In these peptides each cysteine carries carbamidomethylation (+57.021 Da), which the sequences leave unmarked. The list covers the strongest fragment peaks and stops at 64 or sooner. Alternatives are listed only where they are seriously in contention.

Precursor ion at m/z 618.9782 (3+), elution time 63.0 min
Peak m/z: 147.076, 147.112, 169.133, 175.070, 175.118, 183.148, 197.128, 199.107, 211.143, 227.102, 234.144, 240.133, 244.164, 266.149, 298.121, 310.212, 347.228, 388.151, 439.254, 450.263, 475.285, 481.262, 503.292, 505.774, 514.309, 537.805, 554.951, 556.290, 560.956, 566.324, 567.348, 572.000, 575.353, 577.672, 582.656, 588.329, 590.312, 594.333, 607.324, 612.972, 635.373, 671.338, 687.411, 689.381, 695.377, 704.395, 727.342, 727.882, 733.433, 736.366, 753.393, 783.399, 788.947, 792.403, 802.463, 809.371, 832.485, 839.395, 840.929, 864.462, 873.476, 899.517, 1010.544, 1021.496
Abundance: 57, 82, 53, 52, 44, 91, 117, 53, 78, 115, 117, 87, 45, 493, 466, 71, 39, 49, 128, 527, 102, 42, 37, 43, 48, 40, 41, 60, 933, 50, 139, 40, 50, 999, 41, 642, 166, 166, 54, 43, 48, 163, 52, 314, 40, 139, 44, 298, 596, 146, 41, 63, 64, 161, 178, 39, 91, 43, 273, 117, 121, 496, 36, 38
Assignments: y1 at 175.118 | y4 at 503.292 | y6 at 687.411 | y8 at 873.476 | y9 at 1010.544 | y9++ at 505.774 | y10++ at 556.290 | y12++ at 671.338 | y13++ at 727.882 | y14++ at 792.403 | y15++ at 840.929 | y15+++ at 560.956 | b2 at 175.070 | y14-H2O++ at 783.399 | a2 at 147.076 | p-H2O+++ at 612.972
Interpretation: SSPELTETHGEALLQSR, probability 0.90
Modifications: none; Formula: C77H127N23O30; Calculated mass: 1853.9119 Da; Explained intensity: 24%; Bond coverage: 10 of 16; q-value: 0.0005; Stretches of unproven order: T6-E7, G10-E11, A12-L13, L14-S16

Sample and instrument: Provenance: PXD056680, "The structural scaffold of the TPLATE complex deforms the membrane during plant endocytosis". In terms of species, the sample is from Arabidopsis thaliana. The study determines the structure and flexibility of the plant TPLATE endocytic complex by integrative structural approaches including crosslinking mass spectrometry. Digested with trypsin.